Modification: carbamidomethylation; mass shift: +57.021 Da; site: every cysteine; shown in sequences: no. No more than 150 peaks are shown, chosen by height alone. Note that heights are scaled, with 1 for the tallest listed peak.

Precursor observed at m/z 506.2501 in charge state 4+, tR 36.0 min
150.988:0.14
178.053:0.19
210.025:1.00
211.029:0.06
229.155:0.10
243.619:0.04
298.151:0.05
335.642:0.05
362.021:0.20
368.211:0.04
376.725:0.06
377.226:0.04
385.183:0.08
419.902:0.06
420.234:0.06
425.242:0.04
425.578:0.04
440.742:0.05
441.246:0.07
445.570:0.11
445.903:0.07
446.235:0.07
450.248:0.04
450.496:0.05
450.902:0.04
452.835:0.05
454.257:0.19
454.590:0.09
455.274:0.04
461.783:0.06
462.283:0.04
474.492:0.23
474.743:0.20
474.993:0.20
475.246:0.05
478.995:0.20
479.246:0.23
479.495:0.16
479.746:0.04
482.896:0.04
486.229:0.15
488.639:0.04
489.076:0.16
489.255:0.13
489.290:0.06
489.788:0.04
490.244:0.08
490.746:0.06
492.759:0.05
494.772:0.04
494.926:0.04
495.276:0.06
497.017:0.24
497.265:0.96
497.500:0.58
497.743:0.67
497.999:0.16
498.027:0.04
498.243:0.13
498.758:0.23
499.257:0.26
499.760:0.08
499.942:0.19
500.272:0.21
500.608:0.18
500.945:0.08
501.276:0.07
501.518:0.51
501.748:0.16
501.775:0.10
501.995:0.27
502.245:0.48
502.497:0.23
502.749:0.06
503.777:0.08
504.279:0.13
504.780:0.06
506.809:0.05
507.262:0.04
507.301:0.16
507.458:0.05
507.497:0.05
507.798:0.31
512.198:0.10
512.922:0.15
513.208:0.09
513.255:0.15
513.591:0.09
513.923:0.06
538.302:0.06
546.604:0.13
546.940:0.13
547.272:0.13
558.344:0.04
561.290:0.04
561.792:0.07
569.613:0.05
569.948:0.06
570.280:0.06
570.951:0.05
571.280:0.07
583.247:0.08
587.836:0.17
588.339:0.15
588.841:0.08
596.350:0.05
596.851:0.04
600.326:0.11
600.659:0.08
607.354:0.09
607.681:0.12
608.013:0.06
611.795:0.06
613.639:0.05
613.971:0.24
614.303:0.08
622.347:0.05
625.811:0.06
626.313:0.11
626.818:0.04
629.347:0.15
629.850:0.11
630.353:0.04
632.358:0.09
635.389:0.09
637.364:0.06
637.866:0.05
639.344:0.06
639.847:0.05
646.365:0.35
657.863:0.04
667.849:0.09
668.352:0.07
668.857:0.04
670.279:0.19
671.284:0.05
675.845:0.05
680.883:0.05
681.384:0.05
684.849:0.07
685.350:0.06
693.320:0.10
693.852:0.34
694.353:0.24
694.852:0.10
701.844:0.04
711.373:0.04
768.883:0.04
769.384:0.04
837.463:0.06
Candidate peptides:
1. VGIKGKDFVMVCSDTSAAH (prob. 85%)
Monoisotopic mass: 2020.9710 Da
Mass error: +0.1 ppm
Bond coverage: 7 of 18
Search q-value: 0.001
Taxon: Chlamydomonas reinhardtii
Neutral mass: 2020.971 Da
Stretches of unproven order: V1-M10, A17-H19
Annotated peaks: 298.151 = y3 +AAH; 385.183 = y4 +S; 486.229 = y5 +T; 243.619 = y5^2; 538.302 = b10^2; 587.836 = b11^2 +V; 667.849 = b12^2 +C; 445.570 = b12^3; 711.373 = b13^2 +S; 768.883 = b14^2 +D; 512.922 = b14^3; 546.604 = b15^3 +T; 583.247 = y6-H2O; 670.279 = y7-H2O; 335.642 = y7-H2O^2; 501.748 = prec-H2O^4; 501.995 = prec-NH3^4; 445.903 = b12^3 13C; 446.235 = b12^3 13C2; 502.245 = prec-NH3^4 13C; 502.497 = prec-NH3^4 13C2; 502.749 = prec-NH3^4 13C3; 513.255 = b14^3 13C; 513.591 = b14^3 13C2; 513.923 = b14^3 13C3; 546.940 = b15^3 13C; 547.272 = b15^3 13C2; 588.339 = b11^2 13C; 588.841 = b11^2 13C2; 668.352 = b12^2 13C; 668.857 = b12^2 13C2; 671.284 = y7-H2O 13C; 769.384 = b14^2 13C

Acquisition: The origin of the sample is Chlamydomonas reinhardtii. Proteolytic enzyme: chymotrypsin. Setup: Orbitrap Fusion Lumos, CID.